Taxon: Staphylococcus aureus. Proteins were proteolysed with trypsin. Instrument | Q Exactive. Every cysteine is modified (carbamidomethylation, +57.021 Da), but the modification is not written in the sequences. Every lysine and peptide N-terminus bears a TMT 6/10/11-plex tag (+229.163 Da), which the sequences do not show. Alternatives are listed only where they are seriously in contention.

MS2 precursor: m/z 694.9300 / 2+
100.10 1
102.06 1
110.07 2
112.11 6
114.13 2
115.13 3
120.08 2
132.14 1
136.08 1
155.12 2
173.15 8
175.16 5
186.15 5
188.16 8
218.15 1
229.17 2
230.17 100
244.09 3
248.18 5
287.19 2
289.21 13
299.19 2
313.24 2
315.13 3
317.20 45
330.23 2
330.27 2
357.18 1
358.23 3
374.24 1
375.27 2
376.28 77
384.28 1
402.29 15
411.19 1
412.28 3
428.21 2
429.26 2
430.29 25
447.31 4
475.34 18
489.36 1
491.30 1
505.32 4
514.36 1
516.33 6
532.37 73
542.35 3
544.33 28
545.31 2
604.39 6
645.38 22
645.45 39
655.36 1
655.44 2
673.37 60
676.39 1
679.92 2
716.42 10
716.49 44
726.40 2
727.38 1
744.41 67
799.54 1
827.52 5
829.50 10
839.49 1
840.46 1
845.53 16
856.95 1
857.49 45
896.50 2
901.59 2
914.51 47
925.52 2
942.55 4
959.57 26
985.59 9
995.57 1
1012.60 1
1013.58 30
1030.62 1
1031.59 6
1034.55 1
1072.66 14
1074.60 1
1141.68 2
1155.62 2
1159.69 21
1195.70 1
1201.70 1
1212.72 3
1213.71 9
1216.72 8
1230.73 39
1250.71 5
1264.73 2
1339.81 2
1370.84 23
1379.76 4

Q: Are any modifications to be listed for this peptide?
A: No reportable modification.

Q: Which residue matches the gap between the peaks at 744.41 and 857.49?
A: A residue mass of 113.08, that of leucine or isoleucine (L/I), matches the observed gap of 113.08.

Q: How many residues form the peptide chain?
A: 9 residues long.

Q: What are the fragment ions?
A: 376.28 -> y1, 475.34 -> y2, 532.37 -> y3, 645.45 -> y4, 716.49 -> y5, 845.53 -> y6, 959.57 -> y7, 1072.66 -> y8, 317.20 -> b1, 430.29 -> b2, 544.33 -> b3, 673.37 -> b4, 744.41 -> b5, 857.49 -> b6, 914.51 -> b7, 1013.58 -> b8, 514.36 -> y3-H2O, 827.52 -> y6-H2O, 942.55 -> y7-NH3, 412.28 -> b2-H2O, 655.36 -> b4-H2O, 726.40 -> b5-H2O, 727.38 -> b5-NH3, 839.49 -> b6-H2O, 840.46 -> b6-NH3, 896.50 -> b7-H2O, 995.57 -> b8-H2O, 289.21 -> a1, 402.29 -> a2, 516.33 -> a3, 645.38 -> a4, 716.42 -> a5, 829.50 -> a6, 985.59 -> a8, 244.09 -> NE internal, 315.13 -> NEA internal, 357.18 -> LNE internal, 428.21 -> LNEA internal, 102.06 -> Imm-E, 230.17 -> tag ion

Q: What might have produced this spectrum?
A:
#1 SLNEALGVK [firm]

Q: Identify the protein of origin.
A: GTPase HflX (hflX, A0A811I7K9), residues 102 to 110.

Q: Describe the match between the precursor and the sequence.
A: The theoretical value, m/z 694.9293, yields a relative error of +1.0 ppm.

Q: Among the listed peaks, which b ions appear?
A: b1, b2, b3, b4, b5, b6, b7 and b8.